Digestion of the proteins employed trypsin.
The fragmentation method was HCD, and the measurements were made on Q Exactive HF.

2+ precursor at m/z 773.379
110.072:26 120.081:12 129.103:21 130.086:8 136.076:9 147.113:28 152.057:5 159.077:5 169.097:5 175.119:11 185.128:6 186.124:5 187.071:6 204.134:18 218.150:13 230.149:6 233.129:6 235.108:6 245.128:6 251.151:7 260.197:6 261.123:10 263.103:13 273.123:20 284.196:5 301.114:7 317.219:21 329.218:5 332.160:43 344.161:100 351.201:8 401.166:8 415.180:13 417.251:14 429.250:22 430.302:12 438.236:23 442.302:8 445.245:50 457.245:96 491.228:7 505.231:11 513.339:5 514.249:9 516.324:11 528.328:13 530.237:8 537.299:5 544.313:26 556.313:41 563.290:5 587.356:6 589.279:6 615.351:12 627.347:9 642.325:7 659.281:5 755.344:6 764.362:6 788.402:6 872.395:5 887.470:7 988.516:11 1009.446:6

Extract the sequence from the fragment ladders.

Precursor (2+) at m/z 773.379: neutral mass 1544.743 Da.

From the C-terminus, the y series, with water plus one proton (19.018) as its origin:
y1 147.113: +128.095 = K
y2 204.134: +57.021 = G
y3 351.201: +147.067 = F
y4 438.236: +87.035 = S
y5 537.299: +99.063 = V
y7 788.402: +251.103 = a mass that would fit H + N
y8 887.470: +99.068 = V
y9 988.516: +101.046 = T
Intact peptide (MH+) less the final y ion: 557.23 = a gap, not read here

b series, read from the N-terminus, starting from a proton (1.007):
b2 263.103: +262.096 = a mass that would fit D + F, or M + M
b? 659.281: +396.178 = a gap, not read here
b? 872.395: +213.114 = a mass that would fit G + R, or N + V
b? 1009.446: +137.051 = H

The complement of y 988.516 lies 295.14 from b 263.103: a gap, not read here
The complement of y 788.402 lies 114.04 from b 872.395: N

That gives [gap 262.096][gap 295.14]TVNHVSFGK; these steps do not settle the rest.

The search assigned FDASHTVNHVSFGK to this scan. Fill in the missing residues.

Gap 262.096 -> FD (262.095)
Gap 295.14 -> ASH (295.128)
The whole peptide comes to 1544.737 Da, against 1544.743 measured.

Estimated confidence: very strong
What each peak is: y1 at 147.11 | y2 at 204.13 | y3 at 351.20 | y4 at 438.24 | y5 at 537.30 | y7 at 788.40 | y8 at 887.47 | y9 at 988.52 | y10^2 at 563.29 | y12^2 at 642.33 | b2 at 263.10 | b6 at 659.28 | b8 at 872.40 | b9 at 1009.45 | b9^2 at 505.23 | y1-H2O at 129.10 | y1-NH3 at 130.09 | y2-H2O at 186.12 | b11-H2O^2 at 589.28 | a2 at 235.11 | precursor-H2O^2 at 764.36 | imm H at 110.07 | imm F at 120.08